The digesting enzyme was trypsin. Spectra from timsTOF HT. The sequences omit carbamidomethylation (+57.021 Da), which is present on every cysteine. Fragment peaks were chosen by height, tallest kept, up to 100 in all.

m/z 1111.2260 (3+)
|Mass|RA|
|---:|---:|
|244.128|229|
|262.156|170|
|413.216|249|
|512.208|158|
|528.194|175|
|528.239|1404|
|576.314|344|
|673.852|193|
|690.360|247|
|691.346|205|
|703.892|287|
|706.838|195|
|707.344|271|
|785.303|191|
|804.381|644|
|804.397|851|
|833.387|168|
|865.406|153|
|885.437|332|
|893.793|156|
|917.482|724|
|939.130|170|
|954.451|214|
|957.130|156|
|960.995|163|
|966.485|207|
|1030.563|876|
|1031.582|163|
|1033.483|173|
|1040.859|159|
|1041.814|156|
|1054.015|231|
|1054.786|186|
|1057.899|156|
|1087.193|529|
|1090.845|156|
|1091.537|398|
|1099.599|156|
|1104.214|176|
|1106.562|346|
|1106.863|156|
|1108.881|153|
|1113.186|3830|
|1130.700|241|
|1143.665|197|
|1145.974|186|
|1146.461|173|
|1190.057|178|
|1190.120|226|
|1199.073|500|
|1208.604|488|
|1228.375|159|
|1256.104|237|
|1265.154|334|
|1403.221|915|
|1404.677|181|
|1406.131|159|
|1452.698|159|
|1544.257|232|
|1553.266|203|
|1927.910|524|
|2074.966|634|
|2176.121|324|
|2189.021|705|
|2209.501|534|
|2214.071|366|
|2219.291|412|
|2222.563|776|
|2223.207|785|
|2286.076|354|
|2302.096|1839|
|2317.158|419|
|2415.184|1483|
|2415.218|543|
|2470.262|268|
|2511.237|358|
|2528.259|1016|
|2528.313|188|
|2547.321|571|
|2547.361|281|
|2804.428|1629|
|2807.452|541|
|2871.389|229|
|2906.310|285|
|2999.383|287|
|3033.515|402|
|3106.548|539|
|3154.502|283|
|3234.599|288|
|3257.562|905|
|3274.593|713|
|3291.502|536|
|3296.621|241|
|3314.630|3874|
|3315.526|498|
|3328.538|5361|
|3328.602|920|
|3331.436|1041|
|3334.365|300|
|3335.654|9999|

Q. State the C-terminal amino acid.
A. Arginine (R).

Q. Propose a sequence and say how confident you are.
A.
1. NLANDPCPAGFRVPTSTEFNILINNNTVSR, 0.99

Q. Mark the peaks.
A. 262.16: y2, 413.22: b4, 528.24: b5, 576.31: y5, 690.36: y6, 706.84: b13(2+), 707.34: b13(2+) isotope, 804.40: y7, 917.48: y8, 1030.56: y9, 1143.67: y10, 1190.12: y21(2+), 1199.07: b22-18(2+), 1256.10: b23-17(2+), 1265.15: y23-18(2+), 1544.26: y28-17(2+), 1927.91: b18, 2074.97: b19, 2189.02: b20, 2302.10: b21, 2415.18: b22, 2511.24: b23-17, 2528.26: b23, 2547.32: y23, 2804.43: y25, 3033.52: y27

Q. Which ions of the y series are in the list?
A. y2, y5, y6, y7, y8, y9, y10, y21, y23, y25 and y27.